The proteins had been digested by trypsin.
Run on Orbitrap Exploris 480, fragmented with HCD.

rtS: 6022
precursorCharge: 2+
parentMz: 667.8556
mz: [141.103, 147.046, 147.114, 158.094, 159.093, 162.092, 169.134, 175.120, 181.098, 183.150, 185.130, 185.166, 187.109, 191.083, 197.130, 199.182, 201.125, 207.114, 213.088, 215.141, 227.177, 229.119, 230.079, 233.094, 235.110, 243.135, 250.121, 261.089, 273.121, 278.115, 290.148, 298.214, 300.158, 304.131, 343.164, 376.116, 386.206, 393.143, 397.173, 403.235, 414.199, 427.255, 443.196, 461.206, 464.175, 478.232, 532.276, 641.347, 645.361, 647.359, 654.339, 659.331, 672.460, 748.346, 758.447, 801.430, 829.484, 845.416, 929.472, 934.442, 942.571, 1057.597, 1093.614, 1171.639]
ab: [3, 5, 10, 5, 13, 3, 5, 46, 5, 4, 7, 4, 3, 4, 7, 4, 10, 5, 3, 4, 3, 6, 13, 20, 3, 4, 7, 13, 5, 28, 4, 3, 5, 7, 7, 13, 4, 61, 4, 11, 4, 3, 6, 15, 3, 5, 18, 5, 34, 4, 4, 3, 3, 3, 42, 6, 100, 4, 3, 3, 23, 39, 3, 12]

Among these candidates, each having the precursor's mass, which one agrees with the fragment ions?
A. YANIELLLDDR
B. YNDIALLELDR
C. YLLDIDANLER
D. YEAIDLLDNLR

B, peptide YNDIALLELDR. Tally of matched b and y ions: 4 for A, 12 for B, 2 for C and 2 for D.

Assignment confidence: very strong
Fragment annotation:
| m/z | ion |
|---|---|
| 158.094 | y1-NH3 |
| 175.120 | y1 |
| 185.130 | internal IA |
| 199.182 | internal LL-CO |
| 201.125 | internal DI-CO |
| 215.141 | internal LE-CO |
| 227.177 | internal LL |
| 229.119 | internal DI |
| 230.079 | internal ND |
| 243.135 | internal LE |
| 250.121 | a2 |
| 261.089 | b2-NH3 |
| 273.121 | y2-NH3 |
| 278.115 | b2 |
| 290.148 | y2 |
| 298.214 | internal IAL |
| 300.158 | internal DIA |
| 343.164 | internal NDI |
| 376.116 | b3-NH3 |
| 386.206 | y3-NH3 |
| 393.143 | b3 |
| 403.235 | y3 |
| 414.199 | internal NDIA |
| 427.255 | internal ALLE |
| 532.276 | y4 |
| 645.361 | y5 |
| 758.447 | y6 |
| 829.484 | y7 |
| 942.571 | y8 |
| 1057.597 | y9 |
| 1171.639 | y10 |